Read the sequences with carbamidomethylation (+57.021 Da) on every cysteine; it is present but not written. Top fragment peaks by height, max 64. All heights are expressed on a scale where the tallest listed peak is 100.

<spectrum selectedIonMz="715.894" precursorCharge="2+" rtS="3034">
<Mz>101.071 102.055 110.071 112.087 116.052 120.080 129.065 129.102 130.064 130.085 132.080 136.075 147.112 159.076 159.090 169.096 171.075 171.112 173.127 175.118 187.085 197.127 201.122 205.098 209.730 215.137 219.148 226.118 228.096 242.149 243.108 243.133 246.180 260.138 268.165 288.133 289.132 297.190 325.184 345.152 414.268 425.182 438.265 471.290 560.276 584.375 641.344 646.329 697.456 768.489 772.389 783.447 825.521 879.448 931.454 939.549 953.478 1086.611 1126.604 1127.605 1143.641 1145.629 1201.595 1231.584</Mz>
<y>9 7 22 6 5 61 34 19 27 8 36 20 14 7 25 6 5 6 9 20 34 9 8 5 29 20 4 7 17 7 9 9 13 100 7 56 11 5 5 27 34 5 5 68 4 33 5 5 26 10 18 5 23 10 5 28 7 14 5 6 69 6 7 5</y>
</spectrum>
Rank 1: TWGFNGALLGPAVK (high, 99%)
Calculated mass: 1429.7718 Da
Intensity explained: 65%
Bond coverage: 11 of 13
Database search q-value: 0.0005
Observed mass: 1429.773 Da
Order not fixed by the main ion series: T1-W2, P11-A12
Fragment ions: 260.138 [a2] | 1143.641 [y12] | 471.290 [y5] | 120.080 [immonium F] | 288.133 [b2] | 129.065 [internal-GA] | 414.268 [y4] | 584.375 [y6] | 939.549 [y10] | 345.152 [b3] | 697.456 [y7] | 159.090 [immonium W] | 825.521 [y9] | 129.102 [y1-H2O] | 147.112 [y1] | 1086.611 [y11] | 246.180 [y2] | 768.489 [y8] | 243.108 [internal-NGA] | 101.071 [internal-GA-CO] | 130.085 [y1-NH3] | 226.118 [internal-GPA] | 268.165 [internal-LGP] | 242.149 [internal-GAL] | 171.112 [internal-LG] | 169.096 [internal-PA] | 1127.605 [y12-NH3 M+1] | 205.098 [internal-GF] | 1126.604 [y12-NH3] | 325.184 [internal-GPAV]

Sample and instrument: enzyme=trypsin. These spectra were measured on Q Exactive HF-X.